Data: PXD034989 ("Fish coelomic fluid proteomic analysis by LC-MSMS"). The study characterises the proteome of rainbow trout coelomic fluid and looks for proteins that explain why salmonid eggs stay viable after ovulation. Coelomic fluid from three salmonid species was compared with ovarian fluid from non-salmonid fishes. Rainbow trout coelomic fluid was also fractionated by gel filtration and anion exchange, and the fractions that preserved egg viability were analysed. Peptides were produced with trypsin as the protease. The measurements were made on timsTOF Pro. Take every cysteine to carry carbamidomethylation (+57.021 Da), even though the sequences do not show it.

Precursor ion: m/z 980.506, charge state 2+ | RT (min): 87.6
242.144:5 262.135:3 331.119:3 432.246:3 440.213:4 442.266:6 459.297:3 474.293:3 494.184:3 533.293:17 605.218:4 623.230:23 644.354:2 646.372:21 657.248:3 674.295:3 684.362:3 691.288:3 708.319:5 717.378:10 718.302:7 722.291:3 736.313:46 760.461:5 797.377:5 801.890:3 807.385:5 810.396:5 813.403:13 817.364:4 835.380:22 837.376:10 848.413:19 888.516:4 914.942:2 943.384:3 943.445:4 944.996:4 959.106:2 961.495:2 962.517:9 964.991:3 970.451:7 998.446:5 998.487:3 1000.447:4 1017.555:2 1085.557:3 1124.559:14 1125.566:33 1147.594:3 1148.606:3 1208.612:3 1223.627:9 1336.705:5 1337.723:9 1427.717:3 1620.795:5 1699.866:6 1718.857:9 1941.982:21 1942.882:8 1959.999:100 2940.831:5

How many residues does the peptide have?
Residue count: 18.

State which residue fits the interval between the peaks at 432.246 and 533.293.
Subtraction gives 101.047, which matches the residue mass of threonine (T) (101.048).

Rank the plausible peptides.
AGLVTQNEMEQILTGLDK, 0.99

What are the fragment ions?
262.135 -> y2; 432.246 -> y4; 442.266 -> b5; 533.293 -> y5; 646.372 -> y6; 684.362 -> b7; 801.890 -> y14-NH3++; 810.396 -> y14++; 813.403 -> b8; 944.996 -> y17++; 1147.594 -> y10; 1148.606 -> y10 iso1; 1427.717 -> b13; 1718.857 -> y15; 1959.999 -> precursor
Probable co-eluting peptide: SGGEYELVYIMNEDVLK/2 at m/z 979.97, with 474.293 -> y4; 494.184 -> b5; 623.230 -> b6; 717.378 -> y6; 736.313 -> b7; 835.380 -> b8; 848.413 -> y7; 961.495 -> y8; 998.446 -> b9; 1124.559 -> y9; 1223.627 -> y10; 1336.705 -> y11